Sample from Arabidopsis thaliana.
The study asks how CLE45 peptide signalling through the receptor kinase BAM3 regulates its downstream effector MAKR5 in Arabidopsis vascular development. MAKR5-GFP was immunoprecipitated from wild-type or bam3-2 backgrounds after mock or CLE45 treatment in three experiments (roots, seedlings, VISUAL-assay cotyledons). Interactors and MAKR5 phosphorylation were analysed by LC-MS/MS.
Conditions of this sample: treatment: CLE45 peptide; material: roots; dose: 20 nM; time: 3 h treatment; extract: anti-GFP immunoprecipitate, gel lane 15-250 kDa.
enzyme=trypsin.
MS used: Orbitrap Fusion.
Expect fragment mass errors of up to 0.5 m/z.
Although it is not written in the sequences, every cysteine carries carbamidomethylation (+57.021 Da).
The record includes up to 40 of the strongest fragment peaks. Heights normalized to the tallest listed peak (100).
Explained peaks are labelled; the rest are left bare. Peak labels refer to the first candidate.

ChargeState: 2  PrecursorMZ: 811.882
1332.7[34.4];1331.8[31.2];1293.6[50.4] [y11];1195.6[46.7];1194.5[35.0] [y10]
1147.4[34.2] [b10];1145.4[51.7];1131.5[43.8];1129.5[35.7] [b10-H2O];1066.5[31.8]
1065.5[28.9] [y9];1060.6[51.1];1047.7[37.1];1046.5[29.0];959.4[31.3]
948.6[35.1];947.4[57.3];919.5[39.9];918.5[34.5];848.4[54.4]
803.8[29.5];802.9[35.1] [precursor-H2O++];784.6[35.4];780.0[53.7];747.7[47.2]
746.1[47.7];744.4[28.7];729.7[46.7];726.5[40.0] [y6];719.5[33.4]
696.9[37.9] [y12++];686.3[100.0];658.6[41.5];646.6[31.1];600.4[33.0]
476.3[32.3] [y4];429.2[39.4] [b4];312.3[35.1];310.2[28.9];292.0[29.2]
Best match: ETVVEDSHSYLSEK (confidence 0.99)
Elemental formula: C69H107N17O28
Bonds covered: 6 of 13
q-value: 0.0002